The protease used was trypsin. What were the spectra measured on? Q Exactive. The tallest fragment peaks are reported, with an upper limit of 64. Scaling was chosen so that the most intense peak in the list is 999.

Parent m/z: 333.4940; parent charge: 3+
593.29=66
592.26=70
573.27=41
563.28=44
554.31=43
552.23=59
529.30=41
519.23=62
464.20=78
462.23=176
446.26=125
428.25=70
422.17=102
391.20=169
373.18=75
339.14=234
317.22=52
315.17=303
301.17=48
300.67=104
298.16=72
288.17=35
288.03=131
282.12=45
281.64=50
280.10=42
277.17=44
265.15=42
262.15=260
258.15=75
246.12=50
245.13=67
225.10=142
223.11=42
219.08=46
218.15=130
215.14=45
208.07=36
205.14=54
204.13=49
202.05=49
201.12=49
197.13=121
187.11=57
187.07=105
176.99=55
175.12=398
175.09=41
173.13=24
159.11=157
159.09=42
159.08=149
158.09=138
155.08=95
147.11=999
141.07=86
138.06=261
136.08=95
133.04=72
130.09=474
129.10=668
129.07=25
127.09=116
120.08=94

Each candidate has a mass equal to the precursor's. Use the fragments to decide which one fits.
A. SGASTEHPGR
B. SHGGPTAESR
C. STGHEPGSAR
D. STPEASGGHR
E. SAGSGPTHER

B
Matched fragment ions of the b and y series: 2 for A, 8 for B, 1 for C, 1 for D and 2 for E.

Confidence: 99%
Annotated peaks: {"y1": 175.12, "y2": 262.15, "y3": 391.20, "y4": 462.23, "y5": 563.28, "b2": 225.10, "b3": 282.12, "b4": 339.14, "y1-17": 158.09, "y2-17": 245.13, "y3-18": 373.18, "y4-17^2+": 223.11, "b6-18": 519.23}